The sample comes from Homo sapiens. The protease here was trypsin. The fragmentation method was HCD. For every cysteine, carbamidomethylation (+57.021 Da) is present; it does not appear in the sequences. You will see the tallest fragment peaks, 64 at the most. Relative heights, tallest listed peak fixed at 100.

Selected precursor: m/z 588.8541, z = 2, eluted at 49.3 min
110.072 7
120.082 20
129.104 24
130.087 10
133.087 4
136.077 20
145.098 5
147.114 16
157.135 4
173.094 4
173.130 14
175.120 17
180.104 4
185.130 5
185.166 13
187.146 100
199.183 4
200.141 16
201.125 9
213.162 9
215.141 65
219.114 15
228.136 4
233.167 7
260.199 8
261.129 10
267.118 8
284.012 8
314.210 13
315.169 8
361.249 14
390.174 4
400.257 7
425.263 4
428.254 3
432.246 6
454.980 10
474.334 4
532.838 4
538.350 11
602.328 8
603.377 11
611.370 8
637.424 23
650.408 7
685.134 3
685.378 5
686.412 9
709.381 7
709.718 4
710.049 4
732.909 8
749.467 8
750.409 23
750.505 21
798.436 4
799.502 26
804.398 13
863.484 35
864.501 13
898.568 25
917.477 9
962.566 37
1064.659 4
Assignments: [(147.114, "y1 +K"), (260.199, "y2 +I"), (361.249, "y3 +T"), (474.334, "y4 +I"), (603.377, "y5 +E"), (750.409, "y6 +M[+15.9949]"), (863.484, "y7 +L"), (432.246, "y7++"), (962.566, "y8 +V"), (215.141, "b2 +TL"), (314.210, "b3 +V"), (129.104, "y1-H2O"), (130.087, "y1-NH3"), (686.412, "y6-CH4SO"), (799.502, "y7-CH4SO"), (898.568, "y8-CH4SO"), (798.436, "b7-H2O"), (187.146, "a2"), (185.166, "int. LV-CO"), (213.162, "int. LV"), (261.129, "int. LM[+15.9949]"), (390.174, "int. LM[+15.9949]E")]
Possible peptides: {"TLVLM[+15.9949]EITIK": "99%"}
Mods: oxidation on M5; Chemical formula: C53H97N11O16S; Intensity explained: 56%; Cleavages seen: 8 of 9; Species: Homo sapiens; Observed mass: 1175.694 Da